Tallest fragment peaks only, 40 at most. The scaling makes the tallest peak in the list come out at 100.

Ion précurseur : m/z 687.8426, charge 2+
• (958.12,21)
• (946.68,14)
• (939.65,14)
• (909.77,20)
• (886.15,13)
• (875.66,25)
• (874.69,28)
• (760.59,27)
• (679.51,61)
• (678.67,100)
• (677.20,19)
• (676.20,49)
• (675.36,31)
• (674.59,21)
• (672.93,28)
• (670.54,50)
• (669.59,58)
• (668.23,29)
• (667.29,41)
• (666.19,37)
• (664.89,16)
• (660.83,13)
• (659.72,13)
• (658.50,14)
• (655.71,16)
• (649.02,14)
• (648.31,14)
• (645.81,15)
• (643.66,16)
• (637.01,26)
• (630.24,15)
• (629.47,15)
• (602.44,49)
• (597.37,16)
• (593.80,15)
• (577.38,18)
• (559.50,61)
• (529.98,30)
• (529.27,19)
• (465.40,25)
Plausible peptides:
1. ENASVAILDEGEK | 60%
Neutral mass: 1373.671 Da
Fragment matches: y5 577.38 | b7-H2O 667.29 | precursor-H2O^2 678.67

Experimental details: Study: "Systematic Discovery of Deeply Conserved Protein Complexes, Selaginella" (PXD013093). Sample organism: Selaginella moellendorffii. Experimental condition: run type: fraction series; material: green tissue; extract: native protein extract, size exclusion chromatography; fraction: SEC fraction 12. Proteins were proteolysed with trypsin. MS/MS acquired on Orbitrap Fusion Lumos. The fragment scans are low resolution (about ±0.5 m/z).